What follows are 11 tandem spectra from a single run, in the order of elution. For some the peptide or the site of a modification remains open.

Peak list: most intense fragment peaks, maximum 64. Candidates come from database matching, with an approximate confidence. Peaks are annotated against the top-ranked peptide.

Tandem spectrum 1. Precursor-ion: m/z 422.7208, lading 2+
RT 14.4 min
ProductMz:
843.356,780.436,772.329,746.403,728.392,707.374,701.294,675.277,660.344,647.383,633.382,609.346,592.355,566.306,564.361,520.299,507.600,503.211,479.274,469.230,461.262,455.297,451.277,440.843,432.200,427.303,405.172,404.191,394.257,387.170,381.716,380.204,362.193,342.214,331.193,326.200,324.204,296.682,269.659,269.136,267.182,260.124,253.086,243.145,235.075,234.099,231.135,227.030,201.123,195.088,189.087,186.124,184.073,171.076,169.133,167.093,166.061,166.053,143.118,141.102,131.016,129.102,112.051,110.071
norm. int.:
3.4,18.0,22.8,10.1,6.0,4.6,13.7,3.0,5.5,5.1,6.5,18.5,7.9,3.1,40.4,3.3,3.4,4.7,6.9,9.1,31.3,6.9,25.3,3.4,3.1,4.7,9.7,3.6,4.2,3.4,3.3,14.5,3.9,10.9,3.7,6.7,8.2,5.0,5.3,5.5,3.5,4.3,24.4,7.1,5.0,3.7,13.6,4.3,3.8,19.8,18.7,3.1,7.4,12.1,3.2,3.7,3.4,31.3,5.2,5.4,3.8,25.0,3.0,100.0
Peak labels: 166.05: y1; 253.09: y2; 707.37: y7; 195.09: b2; 380.20: b4; 479.27: b5; 592.36: b6; 296.68: b6^2; 189.09: y2-CH4SO; 235.08: y2-H2O; 234.10: b3-H2O; 362.19: b4-H2O; 461.26: b5-H2O; 231.14: b5-H2O^2; 331.19: b7-H2O^2; 167.09: a2; 451.28: a5; 564.36: a6; 186.12: internal GK; 201.12: internal LS; 243.15: internal GGK; 342.21: internal GGKV; 110.07: H immonium
ID: HGGKVLSM[Oxidation]
Confidence in the match: 0.95
Close rivals: -

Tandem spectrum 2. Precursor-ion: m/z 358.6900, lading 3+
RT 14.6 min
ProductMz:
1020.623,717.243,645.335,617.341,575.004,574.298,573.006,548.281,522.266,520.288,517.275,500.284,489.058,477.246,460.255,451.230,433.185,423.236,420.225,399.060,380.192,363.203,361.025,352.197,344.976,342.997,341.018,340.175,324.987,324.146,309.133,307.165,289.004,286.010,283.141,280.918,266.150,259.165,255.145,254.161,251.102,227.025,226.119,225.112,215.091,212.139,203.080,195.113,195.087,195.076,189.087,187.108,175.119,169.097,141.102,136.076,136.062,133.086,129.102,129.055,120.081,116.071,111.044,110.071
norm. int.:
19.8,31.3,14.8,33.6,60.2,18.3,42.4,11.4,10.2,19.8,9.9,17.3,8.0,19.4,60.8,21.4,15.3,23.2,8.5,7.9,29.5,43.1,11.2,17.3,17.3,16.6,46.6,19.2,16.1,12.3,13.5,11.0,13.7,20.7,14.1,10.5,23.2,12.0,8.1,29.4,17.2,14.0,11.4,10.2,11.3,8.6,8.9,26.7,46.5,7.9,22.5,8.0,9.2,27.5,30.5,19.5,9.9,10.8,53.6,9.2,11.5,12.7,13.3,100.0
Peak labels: none
ID: unidentified

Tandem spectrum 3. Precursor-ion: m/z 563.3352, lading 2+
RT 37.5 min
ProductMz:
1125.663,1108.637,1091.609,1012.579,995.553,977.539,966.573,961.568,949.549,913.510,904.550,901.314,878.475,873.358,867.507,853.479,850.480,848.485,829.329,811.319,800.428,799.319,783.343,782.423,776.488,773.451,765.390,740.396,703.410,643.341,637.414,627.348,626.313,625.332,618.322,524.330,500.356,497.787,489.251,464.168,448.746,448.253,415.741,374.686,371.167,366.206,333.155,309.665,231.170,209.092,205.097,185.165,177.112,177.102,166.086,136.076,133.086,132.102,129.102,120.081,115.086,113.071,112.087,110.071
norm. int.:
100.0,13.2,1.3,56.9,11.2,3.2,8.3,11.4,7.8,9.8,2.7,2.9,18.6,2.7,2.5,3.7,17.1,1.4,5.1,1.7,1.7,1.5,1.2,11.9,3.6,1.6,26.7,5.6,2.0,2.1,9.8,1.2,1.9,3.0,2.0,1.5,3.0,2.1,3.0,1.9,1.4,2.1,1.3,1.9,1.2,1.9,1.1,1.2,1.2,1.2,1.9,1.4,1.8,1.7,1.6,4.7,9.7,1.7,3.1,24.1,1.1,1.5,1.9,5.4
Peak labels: 132.10: y1; 231.17: y2; 500.36: y4; 637.41: y5; 205.10: b2; 333.16: b3; 489.25: b4; 626.31: b5; 782.42: b6; 448.25: b7^2; 497.79: b8^2; 776.49: y6-NH3; 904.55: y7-NH3; 961.57: y8-NH3; 765.39: b6-NH3; 878.48: b7-NH3; 977.54: b8-NH3; 177.10: a2; 1125.66: precursor; 110.07: H immonium; 112.09: R-NH3 immonium; 120.08: F immonium
ID: FGQRHRLVL
Confidence in the match: 0.98
Close rivals: -

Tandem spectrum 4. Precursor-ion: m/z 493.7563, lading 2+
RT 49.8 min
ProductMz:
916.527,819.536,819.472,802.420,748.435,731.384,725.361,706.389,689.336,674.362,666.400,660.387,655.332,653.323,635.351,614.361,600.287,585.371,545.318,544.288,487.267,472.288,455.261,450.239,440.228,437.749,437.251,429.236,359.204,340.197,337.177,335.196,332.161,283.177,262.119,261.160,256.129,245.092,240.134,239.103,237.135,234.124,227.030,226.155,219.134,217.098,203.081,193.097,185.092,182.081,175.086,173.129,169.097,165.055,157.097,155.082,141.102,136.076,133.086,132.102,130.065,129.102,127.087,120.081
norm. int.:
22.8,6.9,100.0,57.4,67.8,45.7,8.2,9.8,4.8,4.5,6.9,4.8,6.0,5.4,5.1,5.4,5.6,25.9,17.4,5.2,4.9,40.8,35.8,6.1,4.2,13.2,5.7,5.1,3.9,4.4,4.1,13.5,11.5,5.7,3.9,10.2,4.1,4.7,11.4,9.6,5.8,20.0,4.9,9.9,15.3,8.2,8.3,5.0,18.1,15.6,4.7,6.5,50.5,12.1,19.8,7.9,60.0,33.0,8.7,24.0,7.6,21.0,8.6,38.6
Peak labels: 132.10: y1; 545.32: y4; 674.36: y5; 731.38: y6; 802.42: y7; 450.24: y8^2; 185.09: b2; 256.13: b3; 157.10: a2
ID: SPAGEWRAL
Confidence in the match: 0.98
Close rivals: -
Looks chimeric with: APAYLPRSL (2+), giving 169.10: b2; 219.13: y2; 240.13: b3; 472.29: y4; 585.37: y5; 748.44: y6; 819.47: y7; 916.53: y8

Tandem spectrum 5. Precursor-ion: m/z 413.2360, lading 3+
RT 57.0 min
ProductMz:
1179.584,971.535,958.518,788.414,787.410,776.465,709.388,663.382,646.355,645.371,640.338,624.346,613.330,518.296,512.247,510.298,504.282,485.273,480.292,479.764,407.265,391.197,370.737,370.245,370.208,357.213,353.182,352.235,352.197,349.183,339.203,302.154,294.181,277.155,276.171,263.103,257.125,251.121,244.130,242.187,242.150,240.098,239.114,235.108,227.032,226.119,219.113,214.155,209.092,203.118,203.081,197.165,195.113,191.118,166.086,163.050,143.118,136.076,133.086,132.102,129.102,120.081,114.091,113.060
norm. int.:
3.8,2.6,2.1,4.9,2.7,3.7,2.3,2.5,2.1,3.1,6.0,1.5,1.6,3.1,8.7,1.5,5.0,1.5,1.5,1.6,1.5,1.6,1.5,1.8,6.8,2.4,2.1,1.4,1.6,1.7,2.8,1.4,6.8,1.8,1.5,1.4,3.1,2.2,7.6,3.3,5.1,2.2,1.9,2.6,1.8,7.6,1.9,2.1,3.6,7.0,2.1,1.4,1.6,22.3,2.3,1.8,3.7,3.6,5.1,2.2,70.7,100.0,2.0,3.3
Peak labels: 166.09: y1; 294.18: y2; 407.27: y3; 663.38: y5; 776.47: y6; 510.30: y8^2; 219.11: b2; 276.17: y2-H2O; 277.16: y2-NH3; 518.30: y4-NH3; 646.36: y5-NH3; 191.12: a2; 214.16: internal IQ-CO; 235.11: internal FD-CO; 242.15: internal IQ; 242.19: internal KI; 244.13: internal DK; 257.13: internal QQ; 263.10: internal FD; 357.21: internal DKI; 370.21: internal IQQ; 370.25: internal KIQ; 391.20: internal FDK; 485.27: internal DKIQ; 504.28: internal FDKI; 120.08: F immonium
ID: AFDKIQQLKF
Confidence in the match: 0.99
Close rivals: -

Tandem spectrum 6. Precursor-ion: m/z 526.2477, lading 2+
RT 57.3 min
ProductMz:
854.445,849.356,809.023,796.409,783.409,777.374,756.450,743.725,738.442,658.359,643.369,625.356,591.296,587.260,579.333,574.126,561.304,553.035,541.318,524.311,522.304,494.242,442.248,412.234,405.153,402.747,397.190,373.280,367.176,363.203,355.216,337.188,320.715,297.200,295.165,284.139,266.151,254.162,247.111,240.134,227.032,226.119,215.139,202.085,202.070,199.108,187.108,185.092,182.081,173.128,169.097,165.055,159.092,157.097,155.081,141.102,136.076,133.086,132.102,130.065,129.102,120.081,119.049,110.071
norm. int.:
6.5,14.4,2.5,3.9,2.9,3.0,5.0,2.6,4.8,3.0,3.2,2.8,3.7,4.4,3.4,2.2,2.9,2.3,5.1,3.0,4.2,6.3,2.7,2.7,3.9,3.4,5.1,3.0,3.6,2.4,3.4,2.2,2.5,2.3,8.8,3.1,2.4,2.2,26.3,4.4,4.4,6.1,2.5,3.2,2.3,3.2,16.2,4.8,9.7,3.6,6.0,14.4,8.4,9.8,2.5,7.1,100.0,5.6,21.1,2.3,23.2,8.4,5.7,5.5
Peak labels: 132.10: y1; 254.16: b2; 587.26: b5; 849.36: b7; 120.08: F immonium
ID: RPSMDFDAL
Confidence in the match: 0.50
Close rivals: -

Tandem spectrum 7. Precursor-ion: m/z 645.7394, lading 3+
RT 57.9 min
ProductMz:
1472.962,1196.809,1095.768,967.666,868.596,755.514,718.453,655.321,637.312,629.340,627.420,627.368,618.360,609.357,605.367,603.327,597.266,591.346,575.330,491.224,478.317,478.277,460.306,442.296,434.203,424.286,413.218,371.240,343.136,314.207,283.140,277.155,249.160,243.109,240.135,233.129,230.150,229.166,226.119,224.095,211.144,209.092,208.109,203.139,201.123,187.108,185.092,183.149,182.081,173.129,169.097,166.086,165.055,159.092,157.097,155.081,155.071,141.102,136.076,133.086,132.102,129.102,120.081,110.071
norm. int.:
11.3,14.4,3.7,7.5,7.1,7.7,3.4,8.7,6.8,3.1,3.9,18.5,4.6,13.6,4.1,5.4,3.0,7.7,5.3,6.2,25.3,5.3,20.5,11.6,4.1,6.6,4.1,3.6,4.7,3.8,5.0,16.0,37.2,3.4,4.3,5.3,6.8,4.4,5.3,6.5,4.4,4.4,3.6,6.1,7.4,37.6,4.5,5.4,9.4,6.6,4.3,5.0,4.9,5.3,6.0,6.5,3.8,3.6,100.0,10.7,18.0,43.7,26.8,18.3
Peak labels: 371.24: b4; 627.42: b6; 187.11: y2-H2O; 169.10: b2-NH3
ID: KGKGKKRPNRGKAKPVVS
Confidence in the match: 0.55
Close rivals: -

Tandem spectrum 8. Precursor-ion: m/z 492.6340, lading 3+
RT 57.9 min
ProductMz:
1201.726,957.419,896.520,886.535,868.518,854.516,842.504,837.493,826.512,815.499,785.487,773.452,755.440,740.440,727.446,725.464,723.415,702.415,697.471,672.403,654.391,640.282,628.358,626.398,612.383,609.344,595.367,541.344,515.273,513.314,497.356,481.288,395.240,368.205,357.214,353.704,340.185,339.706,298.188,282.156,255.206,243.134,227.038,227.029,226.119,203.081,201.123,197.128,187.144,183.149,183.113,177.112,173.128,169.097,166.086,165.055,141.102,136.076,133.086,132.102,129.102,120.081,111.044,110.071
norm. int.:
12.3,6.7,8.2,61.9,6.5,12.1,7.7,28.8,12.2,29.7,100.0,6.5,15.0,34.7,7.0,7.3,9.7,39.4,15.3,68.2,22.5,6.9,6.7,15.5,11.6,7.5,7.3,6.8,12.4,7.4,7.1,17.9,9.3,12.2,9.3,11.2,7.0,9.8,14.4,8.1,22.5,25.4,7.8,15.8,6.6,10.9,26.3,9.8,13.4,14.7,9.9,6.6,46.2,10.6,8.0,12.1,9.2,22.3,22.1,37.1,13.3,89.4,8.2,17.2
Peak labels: none
ID: no peptide assigned
Some peaks fit a peptide that may have been co-isolated: VTIARAIEL (2+), giving 132.10: y1; 201.12: b2; 541.34: b5; 612.38: b6; 672.40: y6; 725.46: b7; 785.49: y7; 886.54: y8

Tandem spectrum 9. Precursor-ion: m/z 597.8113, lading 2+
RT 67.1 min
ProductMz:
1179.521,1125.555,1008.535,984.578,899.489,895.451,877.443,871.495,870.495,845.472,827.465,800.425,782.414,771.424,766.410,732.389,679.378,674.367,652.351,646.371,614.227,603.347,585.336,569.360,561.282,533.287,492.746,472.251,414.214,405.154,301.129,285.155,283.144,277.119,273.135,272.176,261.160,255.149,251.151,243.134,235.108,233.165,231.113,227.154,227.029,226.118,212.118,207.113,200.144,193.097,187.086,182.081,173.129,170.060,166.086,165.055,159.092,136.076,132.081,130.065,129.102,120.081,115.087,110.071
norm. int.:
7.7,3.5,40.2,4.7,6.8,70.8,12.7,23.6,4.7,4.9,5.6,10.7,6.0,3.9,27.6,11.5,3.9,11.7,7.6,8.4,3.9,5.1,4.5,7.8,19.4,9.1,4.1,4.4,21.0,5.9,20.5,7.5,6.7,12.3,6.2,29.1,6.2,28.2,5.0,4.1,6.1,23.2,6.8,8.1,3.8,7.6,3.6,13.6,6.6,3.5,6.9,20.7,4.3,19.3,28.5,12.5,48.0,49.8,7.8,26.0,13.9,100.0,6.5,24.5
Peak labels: 182.08: y1; 679.38: y5; 766.41: y6; 895.45: y7; 1008.54: y8; 877.44: y7-H2O; 272.18: a2; 472.25: internal ESVR; 136.08: Y immonium; 159.09: W immonium
ID: WLESVRLEY
Confidence in the match: 0.99
Close rivals: -

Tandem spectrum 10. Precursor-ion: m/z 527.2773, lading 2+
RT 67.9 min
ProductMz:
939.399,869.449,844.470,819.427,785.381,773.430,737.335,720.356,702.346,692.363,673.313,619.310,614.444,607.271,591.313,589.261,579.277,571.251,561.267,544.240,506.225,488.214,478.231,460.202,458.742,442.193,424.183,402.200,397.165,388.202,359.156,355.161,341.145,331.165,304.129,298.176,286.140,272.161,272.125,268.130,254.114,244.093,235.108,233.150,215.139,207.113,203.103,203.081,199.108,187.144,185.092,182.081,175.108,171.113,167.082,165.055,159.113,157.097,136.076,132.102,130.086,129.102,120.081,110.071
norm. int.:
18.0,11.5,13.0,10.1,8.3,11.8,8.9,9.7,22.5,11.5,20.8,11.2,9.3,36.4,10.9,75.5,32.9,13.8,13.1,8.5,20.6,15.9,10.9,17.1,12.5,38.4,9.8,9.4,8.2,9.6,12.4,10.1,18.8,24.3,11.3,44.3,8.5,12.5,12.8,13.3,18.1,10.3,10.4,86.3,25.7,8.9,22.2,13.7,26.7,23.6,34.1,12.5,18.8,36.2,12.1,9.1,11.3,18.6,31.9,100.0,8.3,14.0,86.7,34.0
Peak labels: 132.10: y1; 233.15: y2; 199.11: b2; 286.14: b3; 460.20: b5; 607.27: b6; 720.36: b7; 215.14: y2-H2O; 268.13: b3-H2O; 355.16: b4-H2O; 442.19: b5-H2O; 589.26: b6-H2O; 702.35: b7-H2O; 171.11: a2; 579.28: a6; 692.36: a7; 157.10: internal PS-CO; 167.08: internal PS-H2O; 175.11: internal TT-CO; 185.09: internal PS; 203.10: internal TT; 207.11: internal SF-CO; 235.11: internal SF; 254.11: internal PSS-H2O; 272.13: internal PSS; 359.16: internal PSSS; 506.23: internal PSSSF; 619.31: internal PSSSFL; 120.08: F immonium
ID: TPSSSFLTTL
Confidence in the match: 0.99
Close rivals: -

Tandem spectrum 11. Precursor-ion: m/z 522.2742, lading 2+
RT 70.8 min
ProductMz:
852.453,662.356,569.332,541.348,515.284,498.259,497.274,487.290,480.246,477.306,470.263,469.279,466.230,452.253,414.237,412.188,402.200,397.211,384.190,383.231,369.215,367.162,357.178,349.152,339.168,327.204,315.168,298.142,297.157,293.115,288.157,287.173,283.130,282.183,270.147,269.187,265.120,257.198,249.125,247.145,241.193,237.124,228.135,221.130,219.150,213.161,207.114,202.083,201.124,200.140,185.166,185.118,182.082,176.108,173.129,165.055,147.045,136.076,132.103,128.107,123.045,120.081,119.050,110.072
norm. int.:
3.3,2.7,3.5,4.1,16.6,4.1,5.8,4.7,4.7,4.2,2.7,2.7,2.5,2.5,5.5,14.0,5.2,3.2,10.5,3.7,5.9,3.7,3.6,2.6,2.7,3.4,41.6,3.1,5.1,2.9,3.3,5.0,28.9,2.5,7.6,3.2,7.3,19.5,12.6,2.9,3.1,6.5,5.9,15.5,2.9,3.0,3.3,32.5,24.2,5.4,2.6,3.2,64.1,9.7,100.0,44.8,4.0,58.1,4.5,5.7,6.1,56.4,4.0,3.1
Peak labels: 182.08: y1; 283.13: y2; 201.12: b2; 288.16: b3; 402.20: b4; 515.28: b5; 265.12: y2-H2O; 412.19: y3-H2O; 270.15: b3-H2O; 384.19: b4-H2O; 497.27: b5-H2O; 498.26: b5-NH3; 173.13: a2; 487.29: a5; 185.17: internal LV-CO; 200.14: internal NL-CO; 202.08: internal SN; 213.16: internal LV; 219.15: internal VF-CO; 221.13: internal FT-CO; 228.14: internal NL; 247.15: internal VF; 249.13: internal FT; 297.16: internal ISN-H2O; 315.17: internal ISN; 327.20: internal NLV; 414.24: internal SNLV; 120.08: F immonium; 136.08: Y immonium
ID: SISNLVFTY
Confidence in the match: 0.95
Close rivals: -

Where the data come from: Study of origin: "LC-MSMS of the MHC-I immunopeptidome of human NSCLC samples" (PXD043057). The specimen is from Homo sapiens. Recorded for this sample: material: lung tumor tissue; clinical group: non-small cell lung carcinoma; extract: MHC class I immunoprecipitation (W6/32), eluted peptides. There was no protease digestion in this experiment. These spectra were measured on orbitrap.